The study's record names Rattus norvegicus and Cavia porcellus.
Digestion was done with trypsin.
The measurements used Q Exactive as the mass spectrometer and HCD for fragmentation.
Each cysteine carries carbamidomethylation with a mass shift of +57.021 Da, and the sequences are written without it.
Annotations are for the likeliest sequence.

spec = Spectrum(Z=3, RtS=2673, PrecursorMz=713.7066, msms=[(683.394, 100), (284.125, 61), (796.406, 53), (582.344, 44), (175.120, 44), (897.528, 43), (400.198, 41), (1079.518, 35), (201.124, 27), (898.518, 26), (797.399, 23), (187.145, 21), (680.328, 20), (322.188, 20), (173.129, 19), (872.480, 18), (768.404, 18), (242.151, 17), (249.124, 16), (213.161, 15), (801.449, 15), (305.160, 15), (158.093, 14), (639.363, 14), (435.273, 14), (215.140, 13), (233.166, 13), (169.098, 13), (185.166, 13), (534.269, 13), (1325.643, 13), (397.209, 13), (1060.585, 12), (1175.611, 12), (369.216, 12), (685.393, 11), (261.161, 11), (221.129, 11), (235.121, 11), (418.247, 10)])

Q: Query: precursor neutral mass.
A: 2138.098 Da; that is (m/z − 1.00728) times 3.

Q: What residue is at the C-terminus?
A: That is arginine (R).

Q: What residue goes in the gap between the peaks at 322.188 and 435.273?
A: The spacing of 113.085 matches leucine or isoleucine (L/I), whose residue mass is 113.084.

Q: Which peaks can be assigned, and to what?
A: 175.120 -> y1 +R, 322.188 -> y2 +F, 435.273 -> y3 +L, 582.344 -> y4 +F, 683.394 -> y5 +T, 897.528 -> y7 +TI, 1060.585 -> y8 +Y, 1175.611 -> y9 +D, 400.198 -> b3 +YVH, 796.406 -> b7, 1079.518 -> b10 +PAD, 158.093 -> y1-NH3, 305.160 -> y2-NH3, 418.247 -> y3-NH3, 768.404 -> a7, 169.098 -> internal-PA, 187.145 -> internal-TI-CO, 215.140 -> internal-TI, 221.129 -> internal-TF-CO, 233.166 -> internal-FL-CO, 235.121 -> internal-HP, 249.124 -> internal-TF, 261.161 -> internal-FL, 284.125 -> internal-PEG, 397.209 -> internal-PEGL

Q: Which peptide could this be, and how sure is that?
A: YVHPEGLPADYTITFLFR
Certainty: secure
Alternative assignments: none close

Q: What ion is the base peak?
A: The peak at m/z 683.394 is the ion y5, which here means the last 5 residues (TFLFR), charge 1+.

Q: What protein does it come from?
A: Collagen alpha-1(XIV) chain (COL14A1, A0A286XTG1, Cavia porcellus), residues 1277 to 1294.

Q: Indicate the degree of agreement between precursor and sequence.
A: The m/z should be 713.7018 in theory, so the error is +6.7 ppm.

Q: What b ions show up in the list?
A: b3, b7 and b10.